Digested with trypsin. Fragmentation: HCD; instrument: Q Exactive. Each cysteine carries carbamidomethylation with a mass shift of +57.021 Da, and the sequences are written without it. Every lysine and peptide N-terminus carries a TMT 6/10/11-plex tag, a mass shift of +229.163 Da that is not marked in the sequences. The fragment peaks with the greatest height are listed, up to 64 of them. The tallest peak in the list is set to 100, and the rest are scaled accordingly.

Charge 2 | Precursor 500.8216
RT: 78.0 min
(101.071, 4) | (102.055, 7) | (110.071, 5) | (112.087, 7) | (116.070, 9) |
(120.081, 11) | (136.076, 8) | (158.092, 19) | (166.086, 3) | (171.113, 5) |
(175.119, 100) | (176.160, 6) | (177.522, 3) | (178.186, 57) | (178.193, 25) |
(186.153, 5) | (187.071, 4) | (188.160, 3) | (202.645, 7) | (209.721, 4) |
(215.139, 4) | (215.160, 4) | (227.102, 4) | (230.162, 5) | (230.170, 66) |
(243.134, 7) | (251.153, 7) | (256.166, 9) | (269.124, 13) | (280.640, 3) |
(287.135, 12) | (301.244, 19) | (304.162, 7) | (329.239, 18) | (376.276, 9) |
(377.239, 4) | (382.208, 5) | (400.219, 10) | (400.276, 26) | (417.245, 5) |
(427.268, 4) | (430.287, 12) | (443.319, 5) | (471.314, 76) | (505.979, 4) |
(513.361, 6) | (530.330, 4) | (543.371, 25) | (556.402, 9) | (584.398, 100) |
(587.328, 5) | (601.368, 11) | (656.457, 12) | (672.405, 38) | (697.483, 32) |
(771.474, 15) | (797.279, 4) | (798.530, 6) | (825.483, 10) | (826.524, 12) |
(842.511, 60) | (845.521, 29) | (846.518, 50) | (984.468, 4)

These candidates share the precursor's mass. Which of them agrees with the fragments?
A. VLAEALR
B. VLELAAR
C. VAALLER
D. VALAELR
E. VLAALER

Option: C; peptide: VAALLER. The counts of b and y ions that match are 5 for A, 4 for B, 12 for C, 9 for D and 9 for E.

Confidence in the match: confident
Matched peaks: 102.055: imm(E) | 112.087: imm(R-NH3) | 158.092: y1-NH3 | 175.119: y1 | 215.139: internal LE-CO | 230.170: whole tag | 243.134: internal LE | 256.166: internal AAL | 287.135: y2-NH3 | 301.244: a1 | 304.162: y2 | 329.239: b1 | 400.219: y3-NH3 | 400.276: b2 | 417.245: y3 | 443.319: a3 | 471.314: b3 | 530.330: y4 | 556.402: a4 | 584.398: b4 | 601.368: y5 | 672.405: y6 | 697.483: b5 | 798.530: a6 | 826.524: b6